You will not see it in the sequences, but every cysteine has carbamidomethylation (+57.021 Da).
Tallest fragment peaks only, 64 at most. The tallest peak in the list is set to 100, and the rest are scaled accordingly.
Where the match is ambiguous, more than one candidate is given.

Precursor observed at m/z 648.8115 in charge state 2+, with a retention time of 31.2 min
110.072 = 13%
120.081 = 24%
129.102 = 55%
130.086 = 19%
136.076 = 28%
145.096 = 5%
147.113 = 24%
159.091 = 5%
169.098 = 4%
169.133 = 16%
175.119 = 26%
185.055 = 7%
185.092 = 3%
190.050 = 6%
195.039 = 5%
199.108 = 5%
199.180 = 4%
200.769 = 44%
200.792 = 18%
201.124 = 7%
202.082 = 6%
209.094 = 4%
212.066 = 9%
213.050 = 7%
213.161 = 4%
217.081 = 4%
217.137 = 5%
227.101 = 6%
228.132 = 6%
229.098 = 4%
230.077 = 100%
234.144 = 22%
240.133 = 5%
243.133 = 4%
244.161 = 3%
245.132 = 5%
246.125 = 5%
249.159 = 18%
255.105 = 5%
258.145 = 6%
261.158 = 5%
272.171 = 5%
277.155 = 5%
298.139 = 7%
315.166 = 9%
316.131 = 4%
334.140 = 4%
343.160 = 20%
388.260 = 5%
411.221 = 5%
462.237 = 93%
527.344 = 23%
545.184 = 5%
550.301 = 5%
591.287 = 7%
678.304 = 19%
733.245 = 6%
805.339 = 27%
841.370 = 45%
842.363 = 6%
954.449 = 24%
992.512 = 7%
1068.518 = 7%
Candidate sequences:
  DNILYSEPMSK - high
Precursor error: +1.3 ppm
Share of listed intensity explained: 61%
Source protein: Luciferin 4-monooxygenase (LOC726625, A0A7M7MMP7)
Protein positions: 5-15
Observed mass: 1295.608 Da
Fragment annotation: 147.113 y_1; 234.144 y_2; 462.237 y_4; 591.287 y_5; 678.304 y_6; 841.370 y_7; 954.449 y_8; 230.077 b_2; 343.160 b_3; 129.102 y_1-H2O; 130.086 y_1-NH3; 212.066 b_2-H2O; 213.050 b_2-NH3; 202.082 a_2; 315.166 a_3; 199.108 int(EP-CO); 217.081 int(SE); 227.101 int(EP); 228.132 int(NI); 229.098 int(PM); 249.159 int(LY-CO); 277.155 int(LY); 316.131 int(PMS); 136.076 Imm-Y

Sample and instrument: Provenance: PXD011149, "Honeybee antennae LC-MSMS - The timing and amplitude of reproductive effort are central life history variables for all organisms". Species sampled: Apis mellifera. Proteins were digested with trypsin. The data come from Q Exactive.